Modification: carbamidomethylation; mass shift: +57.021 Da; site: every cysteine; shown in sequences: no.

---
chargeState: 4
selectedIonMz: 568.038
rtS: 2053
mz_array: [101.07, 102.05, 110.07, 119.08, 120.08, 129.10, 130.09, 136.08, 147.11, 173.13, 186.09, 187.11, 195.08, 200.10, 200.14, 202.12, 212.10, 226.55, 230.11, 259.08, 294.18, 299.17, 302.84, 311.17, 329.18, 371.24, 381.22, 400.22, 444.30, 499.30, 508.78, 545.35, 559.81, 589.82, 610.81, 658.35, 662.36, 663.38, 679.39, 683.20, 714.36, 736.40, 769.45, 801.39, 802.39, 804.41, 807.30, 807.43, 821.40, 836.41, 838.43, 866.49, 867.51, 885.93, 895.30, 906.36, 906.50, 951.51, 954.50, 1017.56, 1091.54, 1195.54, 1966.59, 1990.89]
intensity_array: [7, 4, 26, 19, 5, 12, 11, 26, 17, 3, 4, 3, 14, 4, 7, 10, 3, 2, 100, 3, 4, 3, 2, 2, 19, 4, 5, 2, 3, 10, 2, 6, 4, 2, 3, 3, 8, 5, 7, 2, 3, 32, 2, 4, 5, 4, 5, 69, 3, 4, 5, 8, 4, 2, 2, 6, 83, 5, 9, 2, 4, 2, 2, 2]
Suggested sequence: RTLQYYEHQVIGYRDAEK
Conf.: probable
Elemental formula: C101H153N29O31 | Calculated mass: 2268.1287 Da | Explained intensity: 24% | Bonds covered: 5 of 17 | Protein: Guanylate cyclase soluble subunit alpha-2 (GUCY1A2, P33402) | Taxon: Homo sapiens | Precursor neutral mass: 2268.123 Da | Order not fixed by the main ion series: R1-L3, Y6-H8, Q9-E17
Interpreted peaks: 147.11 y1, 804.41 y13^2, 885.93 y14^2, 371.24 b3, 499.30 b4, 662.36 b5, 1091.54 b8, 129.10 y1-H2O, 130.09 y1-NH3, 329.18 y3-H2O, 714.36 y12-NH3^2, 101.07 imm. Q, 102.05 imm. E, 110.07 imm. H, 136.08 imm. Y

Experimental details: Sample: Homo sapiens. The proteins underwent trypsin digestion. Note that fragmentation was by HCD.